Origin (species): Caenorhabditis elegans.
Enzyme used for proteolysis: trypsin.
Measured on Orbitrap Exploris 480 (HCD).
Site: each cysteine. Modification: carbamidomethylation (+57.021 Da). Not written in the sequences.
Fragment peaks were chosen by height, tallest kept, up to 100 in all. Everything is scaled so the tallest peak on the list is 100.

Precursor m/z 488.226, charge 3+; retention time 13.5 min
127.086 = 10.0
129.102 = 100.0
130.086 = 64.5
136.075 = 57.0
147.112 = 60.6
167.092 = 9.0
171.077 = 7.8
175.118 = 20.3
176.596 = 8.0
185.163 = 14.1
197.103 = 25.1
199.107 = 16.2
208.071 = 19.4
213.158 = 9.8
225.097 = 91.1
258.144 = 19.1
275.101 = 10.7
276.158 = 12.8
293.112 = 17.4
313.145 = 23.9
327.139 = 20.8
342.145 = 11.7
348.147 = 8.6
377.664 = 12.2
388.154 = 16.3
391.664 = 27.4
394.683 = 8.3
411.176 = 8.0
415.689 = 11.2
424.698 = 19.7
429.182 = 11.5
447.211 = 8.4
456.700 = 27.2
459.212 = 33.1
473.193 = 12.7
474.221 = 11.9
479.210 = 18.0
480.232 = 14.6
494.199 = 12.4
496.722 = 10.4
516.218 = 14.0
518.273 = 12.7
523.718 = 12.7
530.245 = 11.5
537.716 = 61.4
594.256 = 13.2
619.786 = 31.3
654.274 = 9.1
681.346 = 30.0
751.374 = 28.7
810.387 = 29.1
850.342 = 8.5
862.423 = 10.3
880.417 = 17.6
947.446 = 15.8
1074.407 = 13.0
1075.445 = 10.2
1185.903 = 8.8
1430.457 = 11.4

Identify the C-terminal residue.
Lysine, symbol K.

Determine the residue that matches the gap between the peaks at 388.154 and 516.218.
Gap: 128.064 | Match: glutamine (Q) | Residue mass: 128.059

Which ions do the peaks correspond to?
129.102,y1-H2O+
130.086,y1-NH3+
136.075,imm Y
147.112,y1+
197.103,a2+
225.097,b2+
258.144,y2-H2O+
275.101,int EY-H2O
276.158,y2+
293.112,int EY
327.139,b5++
388.154,b3+
391.664,b6++
459.212,y10+++
473.193,b7++
474.221,y7++
516.218,b4+
518.273,y4+
537.716,b8++
594.256,b9++
619.786,y9++
681.346,y5+
810.387,y6+
947.446,y7+
1074.407,b8+

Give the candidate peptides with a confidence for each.
SHYQHEYELEK (99%)